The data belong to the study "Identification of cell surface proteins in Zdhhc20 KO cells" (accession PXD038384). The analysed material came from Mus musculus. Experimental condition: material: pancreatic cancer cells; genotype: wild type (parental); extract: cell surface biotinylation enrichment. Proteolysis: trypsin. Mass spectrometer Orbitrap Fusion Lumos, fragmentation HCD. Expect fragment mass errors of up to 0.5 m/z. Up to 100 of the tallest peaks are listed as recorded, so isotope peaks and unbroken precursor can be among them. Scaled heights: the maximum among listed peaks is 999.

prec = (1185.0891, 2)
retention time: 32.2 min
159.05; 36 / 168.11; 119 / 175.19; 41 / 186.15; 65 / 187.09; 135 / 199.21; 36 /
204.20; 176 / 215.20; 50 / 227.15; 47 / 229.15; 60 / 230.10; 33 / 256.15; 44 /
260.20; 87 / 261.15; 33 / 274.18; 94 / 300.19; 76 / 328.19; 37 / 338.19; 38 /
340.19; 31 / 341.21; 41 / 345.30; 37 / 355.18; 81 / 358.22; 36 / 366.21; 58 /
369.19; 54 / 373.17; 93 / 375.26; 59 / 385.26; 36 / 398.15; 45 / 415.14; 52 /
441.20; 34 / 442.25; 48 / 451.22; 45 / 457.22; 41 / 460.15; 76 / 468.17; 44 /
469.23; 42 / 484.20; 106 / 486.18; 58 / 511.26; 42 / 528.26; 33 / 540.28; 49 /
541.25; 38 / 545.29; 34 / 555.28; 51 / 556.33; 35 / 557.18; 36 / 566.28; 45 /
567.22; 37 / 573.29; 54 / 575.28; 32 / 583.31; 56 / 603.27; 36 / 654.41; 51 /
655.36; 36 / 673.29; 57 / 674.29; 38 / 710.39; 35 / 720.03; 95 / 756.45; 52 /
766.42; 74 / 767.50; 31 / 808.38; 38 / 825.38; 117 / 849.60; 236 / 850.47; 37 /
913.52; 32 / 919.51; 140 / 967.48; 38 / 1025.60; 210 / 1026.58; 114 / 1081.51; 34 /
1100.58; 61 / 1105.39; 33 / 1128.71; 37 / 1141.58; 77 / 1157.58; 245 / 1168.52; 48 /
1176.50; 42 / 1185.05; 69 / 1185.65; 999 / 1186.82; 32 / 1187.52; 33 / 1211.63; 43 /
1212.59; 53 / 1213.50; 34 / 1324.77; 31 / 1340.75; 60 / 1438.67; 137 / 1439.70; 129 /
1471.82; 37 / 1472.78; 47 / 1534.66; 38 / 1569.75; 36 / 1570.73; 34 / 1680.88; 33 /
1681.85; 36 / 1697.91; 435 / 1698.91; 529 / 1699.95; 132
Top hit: GEIDASVPEMEADLRGPQVDIK
Estimated confidence: 99%
Modified residues: none
Theoretical neutral mass: 2368.1580 Da
Backbone bonds with an ion: 12 of 21
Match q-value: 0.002
From protein: AHNAK nucleoprotein (Ahnak, E9Q616)
Protein positions: 1909-1930
Taxon: Mus musculus
Neutral mass: 2368.164 Da
Matched peaks: 260.20 -> y2; 375.26 -> y3; 756.45 -> y7; 1025.60 -> y9; 1340.75 -> y12; 1471.82 -> y13; 1697.91 -> y15; 849.60 -> y15^2; 187.09 -> b2; 300.19 -> b3; 415.14 -> b4; 486.18 -> b5; 573.29 -> b6; 358.22 -> y3-17; 457.22 -> y4-17; 1680.88 -> y15-17; 398.15 -> b4-17; 468.17 -> b5-18; 555.28 -> b6-18; 654.41 -> b7-18; 159.05 -> a2; 545.29 -> a6; 1026.58 -> y9 13C; 1681.85 -> y15-17 13C; 1698.91 -> y15 13C